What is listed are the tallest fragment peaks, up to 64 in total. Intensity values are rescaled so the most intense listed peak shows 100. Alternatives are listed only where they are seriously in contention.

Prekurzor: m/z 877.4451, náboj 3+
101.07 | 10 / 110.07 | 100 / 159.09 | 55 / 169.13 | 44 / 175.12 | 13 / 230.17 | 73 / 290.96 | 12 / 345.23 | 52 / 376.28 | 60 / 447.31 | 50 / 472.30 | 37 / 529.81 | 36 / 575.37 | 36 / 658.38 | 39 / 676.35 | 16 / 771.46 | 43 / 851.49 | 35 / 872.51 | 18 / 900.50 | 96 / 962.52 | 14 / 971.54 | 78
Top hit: [TMT6plex]-IEWLEAHQDADLEEFQAK[TMT6plex], probability 0.90
Mods: a TMT 6/10/11-plex tag on the N-terminus and a TMT 6/10/11-plex tag on K18
Matched intensity: 83%
Bonds covered: 10 of 17
Protein match: Endoplasmic reticulum chaperone BIP (hspa5, Q7SZD3)
Location: 600-617
Residues whose order the peaks leave open: I1-E2, H7-D9, A10-E13, E14-F15
Labelled peaks: 101.07 -> imm Q, 110.07 -> imm H, 159.09 -> imm W, 230.17 -> intact tag, 376.28 -> y1, 447.31 -> y2, 472.30 -> b2, 575.37 -> y3, 658.38 -> b3, 676.35 -> b9^2, 771.46 -> b4, 851.49 -> y5, 872.51 -> a5, 900.50 -> b5, 962.52 -> y6-18, 971.54 -> b6

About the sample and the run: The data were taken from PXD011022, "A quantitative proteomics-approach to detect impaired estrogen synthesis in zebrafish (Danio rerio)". The material is from Danio rerio. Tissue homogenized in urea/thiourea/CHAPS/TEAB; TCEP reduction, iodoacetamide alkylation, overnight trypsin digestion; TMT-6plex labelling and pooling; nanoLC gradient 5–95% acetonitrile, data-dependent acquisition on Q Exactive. The peptides come from proteins digested with trypsin. Measured on Q Exactive.